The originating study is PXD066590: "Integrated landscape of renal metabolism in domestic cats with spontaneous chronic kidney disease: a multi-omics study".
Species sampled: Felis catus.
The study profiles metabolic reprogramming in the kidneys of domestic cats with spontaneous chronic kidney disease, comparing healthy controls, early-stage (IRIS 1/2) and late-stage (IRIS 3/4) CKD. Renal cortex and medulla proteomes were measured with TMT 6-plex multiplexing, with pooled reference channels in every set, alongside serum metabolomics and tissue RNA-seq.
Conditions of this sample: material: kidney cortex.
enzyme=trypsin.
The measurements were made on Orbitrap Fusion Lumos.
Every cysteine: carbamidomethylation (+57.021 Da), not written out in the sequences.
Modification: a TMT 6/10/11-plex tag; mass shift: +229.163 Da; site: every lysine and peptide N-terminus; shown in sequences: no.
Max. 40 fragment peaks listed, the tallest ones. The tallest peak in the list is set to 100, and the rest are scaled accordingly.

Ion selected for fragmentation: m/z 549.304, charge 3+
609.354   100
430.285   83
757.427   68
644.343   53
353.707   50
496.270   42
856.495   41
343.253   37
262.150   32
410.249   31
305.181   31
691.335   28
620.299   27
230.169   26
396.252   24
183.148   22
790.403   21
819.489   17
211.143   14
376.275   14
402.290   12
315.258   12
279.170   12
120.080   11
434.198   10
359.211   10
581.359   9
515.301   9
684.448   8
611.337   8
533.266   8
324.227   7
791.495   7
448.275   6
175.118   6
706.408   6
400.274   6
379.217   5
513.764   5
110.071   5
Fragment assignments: 175.118 [y1] | 230.169 [cleaved tag] | 262.150 [y2] | 434.198 [y4] | 515.301 [b3] | 533.266 [y5] | 620.299 [y6] | 644.343 [b4] | 691.335 [y7] | 757.427 [b5] | 790.403 [y8] | 856.495 [b6]
Best hit: DGIELVVASVGDSR
Estimated confidence: secure
Mods: only the fixed ones; Molecular formula: C67[13C]4H121N18[15N]O25; Share of listed intensity explained: 36%; Bond coverage: 10 of 13; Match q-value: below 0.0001; Protein: PPM-type phosphatase domain-containing protein (PPM1K, A0ABI7ZDR5); Location: 197-210; Order not fixed by the main ion series: D1-I3, G11-D12